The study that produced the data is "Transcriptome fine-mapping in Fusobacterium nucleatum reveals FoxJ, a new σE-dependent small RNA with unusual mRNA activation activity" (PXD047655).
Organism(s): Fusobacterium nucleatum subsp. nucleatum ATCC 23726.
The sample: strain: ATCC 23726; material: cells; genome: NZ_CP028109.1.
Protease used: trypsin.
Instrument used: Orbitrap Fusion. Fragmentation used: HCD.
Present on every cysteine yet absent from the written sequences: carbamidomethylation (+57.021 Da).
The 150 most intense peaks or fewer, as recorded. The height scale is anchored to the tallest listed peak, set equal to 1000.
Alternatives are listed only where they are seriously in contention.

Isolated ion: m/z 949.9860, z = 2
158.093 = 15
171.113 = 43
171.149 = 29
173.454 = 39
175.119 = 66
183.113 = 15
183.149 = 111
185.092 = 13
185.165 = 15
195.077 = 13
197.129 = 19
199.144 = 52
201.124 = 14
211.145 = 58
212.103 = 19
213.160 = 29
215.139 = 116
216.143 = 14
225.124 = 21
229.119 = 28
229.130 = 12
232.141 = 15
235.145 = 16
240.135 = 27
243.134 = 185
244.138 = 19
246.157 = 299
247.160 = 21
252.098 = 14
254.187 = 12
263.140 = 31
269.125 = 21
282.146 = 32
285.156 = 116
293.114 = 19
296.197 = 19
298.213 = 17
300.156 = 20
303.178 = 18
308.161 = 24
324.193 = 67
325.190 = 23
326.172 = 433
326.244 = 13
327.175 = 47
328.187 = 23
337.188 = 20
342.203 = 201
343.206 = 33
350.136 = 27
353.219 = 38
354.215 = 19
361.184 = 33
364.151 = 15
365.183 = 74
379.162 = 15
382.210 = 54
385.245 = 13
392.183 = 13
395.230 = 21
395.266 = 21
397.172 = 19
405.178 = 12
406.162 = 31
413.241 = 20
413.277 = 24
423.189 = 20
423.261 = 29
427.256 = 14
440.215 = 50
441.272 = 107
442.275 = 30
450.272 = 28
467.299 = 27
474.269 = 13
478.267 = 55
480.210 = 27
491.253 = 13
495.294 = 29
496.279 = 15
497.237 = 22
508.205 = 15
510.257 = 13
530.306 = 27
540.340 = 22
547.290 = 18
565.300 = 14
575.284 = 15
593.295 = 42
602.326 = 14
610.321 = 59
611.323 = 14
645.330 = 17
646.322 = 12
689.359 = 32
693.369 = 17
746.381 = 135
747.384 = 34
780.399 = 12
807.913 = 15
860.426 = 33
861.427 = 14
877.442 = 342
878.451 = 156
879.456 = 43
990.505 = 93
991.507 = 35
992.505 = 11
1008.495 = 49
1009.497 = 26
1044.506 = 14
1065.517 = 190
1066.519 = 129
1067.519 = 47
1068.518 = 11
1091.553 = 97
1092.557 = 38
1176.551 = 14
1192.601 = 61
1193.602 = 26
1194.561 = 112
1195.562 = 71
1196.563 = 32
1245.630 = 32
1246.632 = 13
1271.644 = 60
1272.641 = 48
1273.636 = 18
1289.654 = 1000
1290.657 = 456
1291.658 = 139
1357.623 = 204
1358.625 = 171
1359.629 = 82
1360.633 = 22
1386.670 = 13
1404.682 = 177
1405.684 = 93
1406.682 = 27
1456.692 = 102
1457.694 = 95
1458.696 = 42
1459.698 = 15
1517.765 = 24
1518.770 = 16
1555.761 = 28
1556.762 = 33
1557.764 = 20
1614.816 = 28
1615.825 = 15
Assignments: 175.119 y1, 246.157 y2, 361.184 y3, 474.269 y4, 602.326 y5, 689.359 y6, 746.381 y7, 990.505 y9, 1091.553 y10, 1192.601 y11, 1289.654 y12, 645.330 y12^2, 1404.682 y13, 1517.765 y14, 1614.816 y15, 807.913 y15^2, 171.113 b2, 285.156 b3, 382.210 b4, 495.294 b5, 610.321 b6, 158.093 y1-NH3, 229.130 y2-NH3, 1271.644 y12-H2O, 1386.670 y13-H2O, 365.183 b4-NH3, 478.267 b5-NH3, 593.295 b6-NH3, 354.215 a4, 467.299 a5, 183.149 internal PL-CO, 197.129 internal TI-H2O, 201.124 internal LD-CO, 211.145 internal PL, 212.103 internal NP, 215.139 internal TI, 229.119 internal LD, 269.125 internal GNP, 282.146 internal PTT-H2O, 300.156 internal PTT, 325.190 internal NPL, 326.172 internal PLD, 413.241 internal PTTI, 440.215 internal NPLD, 216.143 internal TI iso1, 247.160 y2 iso1, 327.175 internal PLD iso1, 611.323 b6 iso1, 747.384 y7 iso1, 991.507 y9 iso1, 992.505 y9 iso2, 1092.557 y10 iso1, 1193.602 y11 iso1, 1272.641 y12-H2O iso1, 1273.636 y12-H2O iso2, 1290.657 y12 iso1, 1291.658 y12 iso2, 1405.684 y13 iso1, 1406.682 y13 iso2, 1518.770 y14 iso1, 1615.825 y15 iso1
Best hit: IGNPLDPTTIMGSQIDAR (prob. 0.99)
Formula: C80H135N23O28S; Precursor mass error: +0.4 ppm; Bonds covered: 15 of 17; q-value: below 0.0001; Protein: Aldehyde dehydrogenase (NAD) family protein (aldA, D5RD92); Residues: 315-332; Taxon: Fusobacterium nucleatum; Observed mass: 1897.957 Da